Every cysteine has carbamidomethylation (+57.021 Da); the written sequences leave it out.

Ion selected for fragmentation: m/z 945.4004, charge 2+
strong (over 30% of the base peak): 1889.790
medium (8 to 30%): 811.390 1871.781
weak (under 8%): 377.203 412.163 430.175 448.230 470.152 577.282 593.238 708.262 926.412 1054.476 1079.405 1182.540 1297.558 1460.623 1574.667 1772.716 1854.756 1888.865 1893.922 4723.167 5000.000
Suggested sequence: EWNYDQQDPHEAAMR
Probability correct: 0.99
Modified residues: none
Molecular formula: C80H112N24O28S
Theoretical neutral mass: 1888.7799 Da
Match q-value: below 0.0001
Precursor neutral mass: 1888.786 Da
Residues the ladder does not order: E1-W2, P9-H10, A13-R15
Labelled peaks:
377.203 y3
448.230 y4
577.282 y5
811.390 y7
926.412 y8
1054.476 y9
1182.540 y10
1297.558 y11
1460.623 y12
1574.667 y13
430.175 b3
593.238 b4
708.262 b5
1079.405 b8
412.163 b3-H2O
1889.790 p

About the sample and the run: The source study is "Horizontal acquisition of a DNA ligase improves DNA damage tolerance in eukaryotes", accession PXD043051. The origin of the sample is Adineta vaga. Experimental condition: material: whole animal soluble protein extract. Peptides were generated by digestion with trypsin. The mass spectrometer was timsTOF Pro.